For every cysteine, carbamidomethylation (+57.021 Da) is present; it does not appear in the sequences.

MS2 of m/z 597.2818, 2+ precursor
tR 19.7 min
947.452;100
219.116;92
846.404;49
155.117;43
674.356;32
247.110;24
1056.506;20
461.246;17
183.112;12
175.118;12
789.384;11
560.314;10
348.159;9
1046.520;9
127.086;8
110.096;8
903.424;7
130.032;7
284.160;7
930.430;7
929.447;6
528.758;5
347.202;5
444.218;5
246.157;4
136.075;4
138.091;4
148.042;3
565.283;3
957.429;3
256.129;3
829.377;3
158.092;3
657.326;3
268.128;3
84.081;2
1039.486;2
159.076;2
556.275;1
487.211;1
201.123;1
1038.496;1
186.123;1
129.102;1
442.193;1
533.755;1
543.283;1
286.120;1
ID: M(+15.99)VTGDNVNTAR (confidence 99%)
Chemical formula: C46H80N16O19S | Theoretical neutral mass: 1192.5506 Da | Precursor error: -1.3 ppm | From protein: Calcium-transporting ATPase (MEDL_42042, A0A8S3TCB2) | Protein positions: 724-734 | Organism: Mytilus edulis | Precursor neutral mass: 1192.549 Da | Residues whose order the peaks leave open: none
Assigned peaks: y1-NH3 at 158.092 | TG internal at 159.076 | y1 at 175.118 | b2-CH4SO at 183.112 | VT internal at 201.123 | a2 at 219.116 | y2 at 246.157 | b2 at 247.110 | b3-CH4SO at 284.160 | y3 at 347.202 | b3 at 348.159 | y4-NH3 at 444.218 | y4 at 461.246 | y5-NH3 at 543.283 | y5 at 560.314 | p-CH4SO++ at 565.283 | y6-NH3 at 657.326 | y6 at 674.356 | y7 at 789.384 | y8-NH3 at 829.377 | y8 at 846.404 | y9-H2O at 929.447 | y9-NH3 at 930.430 | y9 at 947.452 | y10 at 1046.520

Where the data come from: The specimen is from Mytilus edulis. Recorded for this sample: material: digestive gland mitochondria; extract: phosphoprotein enrichment; treatment: normoxic control. The proteins underwent trypsin digestion. Spectra were acquired on Q Exactive.